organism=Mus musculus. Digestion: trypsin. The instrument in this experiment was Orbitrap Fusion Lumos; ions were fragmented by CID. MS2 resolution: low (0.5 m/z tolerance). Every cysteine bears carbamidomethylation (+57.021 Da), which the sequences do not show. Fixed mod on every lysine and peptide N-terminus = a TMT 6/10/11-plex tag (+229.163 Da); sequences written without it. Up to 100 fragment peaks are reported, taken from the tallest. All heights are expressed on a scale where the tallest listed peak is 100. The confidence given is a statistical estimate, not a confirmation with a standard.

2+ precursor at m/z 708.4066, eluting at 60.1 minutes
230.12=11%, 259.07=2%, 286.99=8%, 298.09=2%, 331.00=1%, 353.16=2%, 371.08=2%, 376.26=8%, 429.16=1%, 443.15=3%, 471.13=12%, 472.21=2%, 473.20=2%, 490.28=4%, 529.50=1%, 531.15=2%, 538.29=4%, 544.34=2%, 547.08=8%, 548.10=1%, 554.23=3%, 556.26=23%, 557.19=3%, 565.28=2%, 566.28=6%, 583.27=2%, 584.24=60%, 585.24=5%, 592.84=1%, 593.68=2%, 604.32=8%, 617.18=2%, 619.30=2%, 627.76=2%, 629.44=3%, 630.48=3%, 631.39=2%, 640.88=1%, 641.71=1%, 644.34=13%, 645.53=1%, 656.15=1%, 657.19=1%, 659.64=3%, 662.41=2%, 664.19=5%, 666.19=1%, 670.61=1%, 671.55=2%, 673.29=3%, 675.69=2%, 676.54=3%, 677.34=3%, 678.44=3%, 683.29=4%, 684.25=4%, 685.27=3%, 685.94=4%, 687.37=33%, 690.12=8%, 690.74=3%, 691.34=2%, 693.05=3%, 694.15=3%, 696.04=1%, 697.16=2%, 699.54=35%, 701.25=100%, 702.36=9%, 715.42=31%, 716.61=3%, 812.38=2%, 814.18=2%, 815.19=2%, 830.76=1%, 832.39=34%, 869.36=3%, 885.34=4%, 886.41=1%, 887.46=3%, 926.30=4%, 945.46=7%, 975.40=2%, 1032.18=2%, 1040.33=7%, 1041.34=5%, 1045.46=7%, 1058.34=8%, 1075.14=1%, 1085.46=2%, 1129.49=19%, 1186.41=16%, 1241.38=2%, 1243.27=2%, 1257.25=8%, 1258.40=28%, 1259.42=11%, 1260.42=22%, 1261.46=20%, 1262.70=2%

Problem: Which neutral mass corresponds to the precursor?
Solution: A neutral mass of 1414.799 Da follows from (m/z − 1.00728) × 2.

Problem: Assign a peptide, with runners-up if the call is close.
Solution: GPSLMPGGNK, 0.99

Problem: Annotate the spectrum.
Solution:
  701.25 y5
  584.24 b4
  699.54 prec-18^2
  832.39 y6
  715.42 b5
  556.26 a4
  1129.49 y9
  471.13 b3
  702.36 y5+i
  286.99 b1
  604.32 y4
  376.26 y1
  547.08 y3
  1040.33 b9
  945.46 y7
  566.28 b4-18
  585.24 b4+i
  1041.34 b9+i
  926.30 b8
  683.29 y5-18
  490.28 y2
  869.36 b7
  716.61 b5+i
  443.15 a3
  259.07 a1
  548.10 y3+i

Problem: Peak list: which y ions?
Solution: y1, y2, y3, y4, y5, y6, y7 and y9.

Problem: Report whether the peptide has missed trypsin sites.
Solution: It has none.

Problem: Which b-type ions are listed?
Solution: b1, b3, b4, b5, b7, b8 and b9.

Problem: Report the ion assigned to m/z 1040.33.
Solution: The ion b9 gives the peak at m/z 1040.33; it corresponds to the first 9 residues (GPSLMPGGN), charge 1+.